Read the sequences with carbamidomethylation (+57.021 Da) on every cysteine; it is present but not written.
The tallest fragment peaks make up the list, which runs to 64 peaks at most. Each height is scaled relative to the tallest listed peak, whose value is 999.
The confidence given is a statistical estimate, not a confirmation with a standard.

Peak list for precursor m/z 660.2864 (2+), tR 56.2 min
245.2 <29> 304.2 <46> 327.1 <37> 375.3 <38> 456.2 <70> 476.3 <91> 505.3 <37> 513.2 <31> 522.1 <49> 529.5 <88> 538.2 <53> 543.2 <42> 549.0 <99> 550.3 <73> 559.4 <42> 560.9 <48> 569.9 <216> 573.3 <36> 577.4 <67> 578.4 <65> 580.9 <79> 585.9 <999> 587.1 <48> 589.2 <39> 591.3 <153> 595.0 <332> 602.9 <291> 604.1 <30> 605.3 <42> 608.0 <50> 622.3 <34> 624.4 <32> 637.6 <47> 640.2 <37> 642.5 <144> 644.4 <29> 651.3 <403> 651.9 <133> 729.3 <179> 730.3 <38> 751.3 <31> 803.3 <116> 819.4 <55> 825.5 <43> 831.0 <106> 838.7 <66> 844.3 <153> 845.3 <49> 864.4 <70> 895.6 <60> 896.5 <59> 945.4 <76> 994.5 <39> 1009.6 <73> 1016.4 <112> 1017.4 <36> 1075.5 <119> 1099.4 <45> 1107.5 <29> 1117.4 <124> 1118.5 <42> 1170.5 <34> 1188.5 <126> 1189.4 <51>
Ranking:
1. YYESDADTATAL [0.99]
Chemical formula: C57H82N12O24 | Calculated mass: 1318.5565 Da | Explained intensity: 35% | Backbone bonds with an ion: 9 of 11 | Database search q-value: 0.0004 | From protein: Ephrin type-B receptor 4 (EPHB4, P54760) | Residues: 115-126 | Organism: Homo sapiens | Measured neutral mass: 1318.558 Da | Order not shown by the fragments: D5-A6
Fragment annotation: 651.3 -> precursor-H2O²⁺, 729.3 -> b6, 591.3 -> y6, 844.3 -> b7, 1188.5 -> b11, 1117.4 -> b10, 1016.4 -> b9, 476.3 -> y5, 945.4 -> b8, 456.2 -> b3, 864.4 -> y9, 1189.4 -> b11 13C, 845.3 -> b7 13C, 304.2 -> y3, 1099.4 -> b10-H2O, 1118.5 -> b10 13C, 543.2 -> b4, 730.3 -> b6 13C, 375.3 -> y4, 640.2 -> b5-H2O, 327.1 -> b2, 1017.4 -> b9 13C, 573.3 -> y6-H2O, 1170.5 -> b11-H2O, 644.4 -> y7-H2O

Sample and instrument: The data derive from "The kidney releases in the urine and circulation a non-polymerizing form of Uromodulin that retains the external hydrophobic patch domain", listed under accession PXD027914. Species sampled: Homo sapiens. Recorded for this sample: method: Orbitrap Fusion Lumos, chymotrypsin digest, CID. Protease used: chymotrypsin. Fragmented using CID. MS2 resolution: low (0.5 m/z tolerance).